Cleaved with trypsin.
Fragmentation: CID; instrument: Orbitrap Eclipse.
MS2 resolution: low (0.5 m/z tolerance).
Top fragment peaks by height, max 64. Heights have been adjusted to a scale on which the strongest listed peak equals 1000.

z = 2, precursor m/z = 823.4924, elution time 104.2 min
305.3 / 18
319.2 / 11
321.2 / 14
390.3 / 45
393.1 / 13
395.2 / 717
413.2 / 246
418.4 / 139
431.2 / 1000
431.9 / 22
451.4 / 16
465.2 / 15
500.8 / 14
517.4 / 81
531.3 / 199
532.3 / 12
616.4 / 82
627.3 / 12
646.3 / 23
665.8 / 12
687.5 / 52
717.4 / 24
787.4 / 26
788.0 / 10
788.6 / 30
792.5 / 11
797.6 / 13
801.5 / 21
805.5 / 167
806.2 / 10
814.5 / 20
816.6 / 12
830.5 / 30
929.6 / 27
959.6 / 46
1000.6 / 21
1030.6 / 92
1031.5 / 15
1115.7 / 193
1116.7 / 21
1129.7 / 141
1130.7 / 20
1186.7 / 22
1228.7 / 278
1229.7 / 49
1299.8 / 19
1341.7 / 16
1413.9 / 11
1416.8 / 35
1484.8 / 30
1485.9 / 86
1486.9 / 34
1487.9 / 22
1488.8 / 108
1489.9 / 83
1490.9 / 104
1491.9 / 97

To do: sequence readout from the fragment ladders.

A precursor at m/z 823.4924 with charge 2+ means a neutral mass of 1644.970 Da.

We read the y series from the C-terminus, starting from water plus a proton (19.018):
y? 531.3: +512.3 = residues not identified by this step
y? 646.3: +115.0 = D
y? 717.4: +71.1 = A
y? 830.5: +113.1 = L/I
y? 959.6: +129.1 = E
y? 1030.6: +71.0 = A
y? 1129.7: +99.1 = V
y? 1228.7: +99.0 = V
Beyond the last y ion, up to the whole peptide (MH+): 417.3 = L/I with the terminal +304.21

b fragments, read from the N-terminus, starting with one proton (1.007):
b1 418.4: +417.4 = L/I with the terminal +304.21
b2 517.4: +99.0 = V
b3 616.4: +99.0 = V
b4 687.5: +71.1 = A
b5 816.6: +129.1 = E
b6 929.6: +113.0 = L/I
b7 1000.6: +71.0 = A
b8 1115.7: +115.1 = D
b9 1186.7: +71.0 = A
b10 1299.8: +113.1 = L/I
Gap from the last b ion to MH+ - H2O: 328.2 = residues not identified by this step

Combined: [TMTpro]-LVVAELADAL{328.2}. These steps give only the mass of each gap. I and L are not distinguished.

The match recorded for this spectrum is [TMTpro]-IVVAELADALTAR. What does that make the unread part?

TAR weighs 328.186, for the gap of 328.2.
Peptide mass: 1644.974 Da (calculated).

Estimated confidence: almost certain
Ion assignments:
y_5	531.3
y_6	646.3
y_7	717.4
y_8	830.5
y_9	959.6
y_10	1030.6
y_11	1129.7
y_12	1228.7
b_1	418.4
b_2	517.4
b_3	616.4
b_4	687.5
b_5	816.6
b_6	929.6
b_7	1000.6
b_8	1115.7
b_9	1186.7
b_10	1299.8
a_1	390.3
a_5	788.6
precursor-H2O 2+	814.5
y_5 M+1	532.3
y_10 M+1	1031.5
b_8 M+1	1116.7
y_11 M+1	1130.7
y_12 M+1	1229.7